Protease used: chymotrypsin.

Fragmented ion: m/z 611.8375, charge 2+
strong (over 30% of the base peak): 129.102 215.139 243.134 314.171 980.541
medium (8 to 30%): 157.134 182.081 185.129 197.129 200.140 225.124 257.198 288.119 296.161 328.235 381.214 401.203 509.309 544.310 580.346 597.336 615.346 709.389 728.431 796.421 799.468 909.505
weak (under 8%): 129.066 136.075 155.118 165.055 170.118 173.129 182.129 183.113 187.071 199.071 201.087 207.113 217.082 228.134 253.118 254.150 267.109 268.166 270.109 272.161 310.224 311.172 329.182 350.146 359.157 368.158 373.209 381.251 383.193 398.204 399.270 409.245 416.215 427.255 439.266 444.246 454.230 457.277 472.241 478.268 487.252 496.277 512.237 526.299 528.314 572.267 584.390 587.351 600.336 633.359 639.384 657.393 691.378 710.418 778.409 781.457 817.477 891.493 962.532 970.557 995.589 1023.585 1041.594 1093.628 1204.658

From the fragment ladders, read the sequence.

Precursor m/z = 611.8375, charge = 2+, neutral mass = 1221.660 Da.

y series read C-terminus first; origin at water plus a proton (19.018):
y1 182.081: +163.063 = Y
y2 253.118: +71.037 = A
y3 381.214: +128.096 = K
y4 509.309: +128.095 = K
y5 580.346: +71.037 = A
y6 709.389: +129.043 = E
y7 796.421: +87.032 = S
y8 909.505: +113.084 = L/I
y9 980.541: +71.036 = A
y10 1093.628: +113.087 = L/I
Taking the last y ion from MH+ leaves 129.04 = E

b series from the N-terminal end, starting value H+ (1.007):
b2 243.134: +242.127 = a gap that fits E + L/I, or K + N (order open)
b3 314.171: +71.037 = A
b4 427.255: +113.084 = L/I
b? 970.557: +543.302 = a gap (residues unknown)
b? 1041.594: +71.037 = A
The gap from the last b ion to the whole peptide (MH+, less water) is 163.06, which corresponds to Y

Matched peptide: EIAISEAKKAY. Calculated mass: 1221.661 Da. The mass differences alone cannot distinguish L from I.

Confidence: 0.99
Assigned peaks: 182.08 (y1), 253.12 (y2), 381.21 (y3), 509.31 (y4), 580.35 (y5), 709.39 (y6), 796.42 (y7), 909.51 (y8), 980.54 (y9), 1093.63 (y10), 243.13 (b2), 314.17 (b3), 427.26 (b4), 970.56 (b9), 1041.59 (b10), 691.38 (y6-H2O), 778.41 (y7-H2O), 891.49 (y8-H2O), 962.53 (y9-H2O), 225.12 (b2-H2O), 296.16 (b3-H2O), 409.25 (b4-H2O), 496.28 (b5-H2O), 1023.59 (b10-H2O), 215.14 (a2), 157.13 (internal-IA-CO), 185.13 (internal-IA), 199.07 (internal-SE-H2O), 200.14 (internal-AK), 201.09 (internal-EA), 217.08 (internal-SE), 254.15 (internal-AIS-H2O), 257.20 (internal-KK), 270.11 (internal-SEA-H2O), 272.16 (internal-AIS), 288.12 (internal-SEA), 311.17 (internal-EAK-H2O), 328.24 (internal-AKK), 329.18 (internal-EAK), 399.27 (internal-AKKA), 401.20 (internal-AISE), 416.22 (internal-SEAK), 457.28 (internal-EAKK), 136.08 (Imm-Y)